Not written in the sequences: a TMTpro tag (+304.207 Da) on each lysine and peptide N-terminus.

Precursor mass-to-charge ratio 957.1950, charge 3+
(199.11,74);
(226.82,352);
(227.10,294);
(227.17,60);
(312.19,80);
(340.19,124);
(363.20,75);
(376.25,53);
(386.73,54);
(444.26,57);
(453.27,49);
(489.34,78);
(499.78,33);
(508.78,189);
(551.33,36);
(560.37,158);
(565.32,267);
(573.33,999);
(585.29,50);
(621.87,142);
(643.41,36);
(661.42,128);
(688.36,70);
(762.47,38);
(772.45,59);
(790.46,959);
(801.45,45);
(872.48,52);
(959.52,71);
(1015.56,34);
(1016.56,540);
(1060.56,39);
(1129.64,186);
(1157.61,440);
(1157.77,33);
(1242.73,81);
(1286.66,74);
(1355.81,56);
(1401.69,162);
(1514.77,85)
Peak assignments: 199.11 [internal PT]; 227.10 [internal EP]; 227.17 [internal IL]; 340.19 [internal PEI]; 363.20 [y3+]; 376.25 [b1+]; 453.27 [internal PEIL]; 489.34 [b2+]; 560.37 [b3+]; 573.33 [y5+]; 585.29 [internal PTSALD]; 643.41 [b4-H2O+]; 661.42 [b4+]; 688.36 [y6+]; 762.47 [a5+]; 772.45 [b5-H2O+]; 790.46 [b5+]; 801.45 [y7+]; 872.48 [y8+]; 959.52 [y9+]; 1016.56 [b7+]; 1060.56 [y10+]; 1129.64 [b8+]; 1157.61 [y11+]; 1242.73 [b9+]; 1286.66 [y12+]; 1355.81 [b10+]; 1401.69 [y13+]; 1514.77 [y14+]
Plausible peptides:
- ALATEPEILLLDEPTSALDPISTR (firm, 99%)
Elemental formula: C121[13C]7H214N28[15N]2O43 | Cleavages seen: 19 of 23 | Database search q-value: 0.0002 | Source protein: Phosphate import ATP-binding protein PstB (pstB, Q6MMH0) | Taxon: Bdellovibrio bacteriovorus

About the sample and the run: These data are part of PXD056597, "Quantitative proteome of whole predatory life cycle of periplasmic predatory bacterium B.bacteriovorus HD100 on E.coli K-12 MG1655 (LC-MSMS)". The sample was prepared from Bdellovibrio bacteriovorus HD100. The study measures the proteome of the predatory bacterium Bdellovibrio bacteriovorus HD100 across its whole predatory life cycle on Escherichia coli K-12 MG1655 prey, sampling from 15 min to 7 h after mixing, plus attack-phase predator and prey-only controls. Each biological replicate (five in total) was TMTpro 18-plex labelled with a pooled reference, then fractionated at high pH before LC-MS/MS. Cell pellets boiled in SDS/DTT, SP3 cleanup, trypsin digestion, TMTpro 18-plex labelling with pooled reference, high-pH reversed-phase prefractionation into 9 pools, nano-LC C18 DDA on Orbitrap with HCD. The sample: strain: HD100 and K-12 MG1655; material: cell pellet; genotype: wild type; medium: Ca/HEPES buffer. The digestion used trypsin. Data acquired on Orbitrap Fusion Lumos.